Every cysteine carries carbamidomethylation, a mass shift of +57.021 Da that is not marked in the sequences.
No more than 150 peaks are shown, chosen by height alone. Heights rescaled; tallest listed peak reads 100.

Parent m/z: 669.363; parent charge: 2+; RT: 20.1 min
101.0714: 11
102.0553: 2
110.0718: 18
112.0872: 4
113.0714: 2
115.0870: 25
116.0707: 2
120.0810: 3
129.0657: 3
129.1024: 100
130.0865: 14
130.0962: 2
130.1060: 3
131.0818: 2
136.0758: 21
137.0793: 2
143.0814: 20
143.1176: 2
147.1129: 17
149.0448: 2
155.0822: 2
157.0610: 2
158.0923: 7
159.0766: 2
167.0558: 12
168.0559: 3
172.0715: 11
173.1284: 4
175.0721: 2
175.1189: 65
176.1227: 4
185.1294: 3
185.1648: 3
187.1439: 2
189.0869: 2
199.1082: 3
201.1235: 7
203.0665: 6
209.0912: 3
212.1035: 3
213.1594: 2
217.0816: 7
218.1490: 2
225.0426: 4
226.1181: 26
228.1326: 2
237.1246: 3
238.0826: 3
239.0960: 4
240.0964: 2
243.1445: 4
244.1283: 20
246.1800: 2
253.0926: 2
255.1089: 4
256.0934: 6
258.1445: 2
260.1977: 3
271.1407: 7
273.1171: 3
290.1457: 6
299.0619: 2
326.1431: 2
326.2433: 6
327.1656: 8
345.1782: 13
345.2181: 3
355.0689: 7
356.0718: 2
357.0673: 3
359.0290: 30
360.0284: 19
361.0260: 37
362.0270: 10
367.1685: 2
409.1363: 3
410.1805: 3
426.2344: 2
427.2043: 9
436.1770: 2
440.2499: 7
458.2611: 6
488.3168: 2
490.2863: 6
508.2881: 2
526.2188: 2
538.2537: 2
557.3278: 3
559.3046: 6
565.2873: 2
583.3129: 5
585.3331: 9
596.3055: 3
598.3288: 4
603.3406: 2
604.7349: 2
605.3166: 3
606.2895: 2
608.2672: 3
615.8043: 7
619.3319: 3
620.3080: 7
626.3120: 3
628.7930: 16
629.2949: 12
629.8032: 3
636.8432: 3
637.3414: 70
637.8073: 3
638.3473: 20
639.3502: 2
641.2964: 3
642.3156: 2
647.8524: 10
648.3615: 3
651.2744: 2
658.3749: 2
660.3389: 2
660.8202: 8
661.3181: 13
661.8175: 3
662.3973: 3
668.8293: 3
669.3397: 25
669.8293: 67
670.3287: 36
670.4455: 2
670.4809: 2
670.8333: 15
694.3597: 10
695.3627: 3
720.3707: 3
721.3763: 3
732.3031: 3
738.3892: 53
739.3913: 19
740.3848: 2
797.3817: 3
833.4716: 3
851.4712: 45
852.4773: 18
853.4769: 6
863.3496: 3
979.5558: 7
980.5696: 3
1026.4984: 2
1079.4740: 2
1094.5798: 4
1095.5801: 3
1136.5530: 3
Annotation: 637.3414 is y(5) | 175.1189 is y(1) | 738.3892 is y(6) | 851.4712 is y(7) | 226.1181 is b(2)-18 | 115.0870 is a(1) | 638.3473 is y(5) iso1 | 244.1283 is b(2) | 143.0814 is b(1) | 739.3913 is y(6) iso1 | 852.4773 is y(7) iso1 | 110.0718 is H immonium | 345.1782 is TDK internal | 427.2043 is y(3) | 327.1656 is TDK-18 internal | 620.3080 is y(5)-17 | 217.0816 is TD internal | 158.0923 is y(1)-17 | 490.2863 is y(8)^2 | 290.1457 is y(2) | 458.2611 is TDKL internal | 853.4769 is y(7) iso2 | 583.3129 is b(5)-17 | 176.1227 is y(1) iso1 | 112.0872 is R-17 immonium | 598.3288 is y(10)^2 | 410.1805 is y(3)-17 | 720.3707 is y(6)-18 | 273.1171 is y(2)-17 | 619.3319 is y(5)-18 | 199.1082 is TP internal | 639.3502 is y(5) iso2 | 253.0926 is HD internal | 189.0869 is TD-28 internal
Sequence: [+43.0058]-VTDKLTPIHDR (almost certain, 99%)
Calculated monoisotopic mass: 1336.7099 Da
Matched intensity: 39%
Cleavages seen: 9 of 10
Protein match: Proteasome subunit beta type-6 (PSMB6, P28072)
Protein's organism: Homo sapiens
Residues whose order the peaks leave open: P7-I8

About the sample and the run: The sample originates from Homo sapiens. The sample: material: lung tissue; clinical group: lung squamous cell carcinoma tumor; method: label-free LC-MS/MS, Q Exactive, basic reversed-phase fractionation; fraction: bRPLC fraction 11. Proteins were cut into peptides with trypsin. Fragmentation method: HCD.